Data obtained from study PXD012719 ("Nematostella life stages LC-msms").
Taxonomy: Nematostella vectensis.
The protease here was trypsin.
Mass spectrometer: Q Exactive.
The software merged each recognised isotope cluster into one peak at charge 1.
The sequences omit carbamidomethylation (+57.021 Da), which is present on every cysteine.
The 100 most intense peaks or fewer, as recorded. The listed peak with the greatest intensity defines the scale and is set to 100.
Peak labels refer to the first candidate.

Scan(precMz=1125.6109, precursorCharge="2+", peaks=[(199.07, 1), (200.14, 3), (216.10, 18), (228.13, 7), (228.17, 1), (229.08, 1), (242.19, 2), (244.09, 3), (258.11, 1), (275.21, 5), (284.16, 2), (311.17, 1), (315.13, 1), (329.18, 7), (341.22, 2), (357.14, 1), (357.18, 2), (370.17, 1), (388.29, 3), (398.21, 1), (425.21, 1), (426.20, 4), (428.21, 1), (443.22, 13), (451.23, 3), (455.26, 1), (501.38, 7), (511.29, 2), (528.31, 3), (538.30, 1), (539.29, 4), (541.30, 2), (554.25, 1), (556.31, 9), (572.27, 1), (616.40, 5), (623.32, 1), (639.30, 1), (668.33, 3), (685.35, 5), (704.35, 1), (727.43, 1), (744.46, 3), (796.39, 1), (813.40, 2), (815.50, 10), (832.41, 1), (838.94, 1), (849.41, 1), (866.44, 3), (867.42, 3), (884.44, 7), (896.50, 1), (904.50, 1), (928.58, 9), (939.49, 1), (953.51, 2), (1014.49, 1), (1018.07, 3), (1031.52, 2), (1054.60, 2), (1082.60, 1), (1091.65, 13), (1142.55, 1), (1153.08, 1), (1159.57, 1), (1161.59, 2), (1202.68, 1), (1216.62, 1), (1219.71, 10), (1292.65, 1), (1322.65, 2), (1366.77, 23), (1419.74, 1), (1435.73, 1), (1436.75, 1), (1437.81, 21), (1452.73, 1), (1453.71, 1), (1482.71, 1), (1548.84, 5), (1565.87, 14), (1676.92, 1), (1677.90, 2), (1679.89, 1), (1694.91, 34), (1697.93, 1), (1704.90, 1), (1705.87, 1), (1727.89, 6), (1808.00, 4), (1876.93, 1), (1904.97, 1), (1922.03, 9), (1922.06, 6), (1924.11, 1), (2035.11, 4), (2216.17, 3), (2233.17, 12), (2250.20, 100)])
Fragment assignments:
  199.07 b(2)-NH3
  200.14 internal-NI-CO
  216.10 b(2)
  228.13 internal-NI
  242.19 internal-LK
  244.09 internal-QD
  258.11 internal-EQ
  275.21 y(2)
  311.17 b(3)-H2O
  315.13 internal-AQD
  329.18 b(3)
  341.22 internal-INI
  357.18 internal-NIE
  388.29 y(3)
  425.21 b(4)-H2O
  426.20 b(4)-NH3
  428.21 internal-LAQD
  443.22 b(4)
  455.26 internal-NINI
  501.38 y(4)
  528.31 a(5)
  538.30 b(5)-H2O
  539.29 b(5)-NH3
  556.31 b(5)
  616.40 y(5)
  668.33 b(6)-NH3
  685.35 b(6)
  727.43 y(6)-NH3
  744.46 y(6)
  796.39 b(7)-NH3
  813.40 b(7)
  815.50 y(7)
  866.44 b(8)-H2O
  867.42 b(8)-NH3
  884.44 b(8)
  904.50 y(15)++
  928.58 y(8)
  1014.49 b(9)-NH3
  1018.07 y(17)++
  1031.52 b(9)
  1091.65 y(9)
  1142.55 b(10)-NH3
  1159.57 b(10)
  1202.68 y(10)-NH3
  1219.71 y(10)
  1322.65 b(11)
  1366.77 y(11)
  1435.73 b(12)
  1437.81 y(12)
  1548.84 y(13)-NH3
  1565.87 y(13)
  1676.92 y(14)-H2O
  1677.90 y(14)-NH3
  1694.91 y(14)
  1808.00 y(15)
  1922.03 y(16)
  2035.11 y(17)
  2250.20 precursor
Putative peptide: TNINIEQAFQYLAQDILKK
Certainty: secure
Could also be: n/a
Monoisotopic mass: 2249.2056 Da | Organism: Nematostella vectensis | Precursor neutral mass: 2249.207 Da | Residues whose order the peaks leave open: T1-N2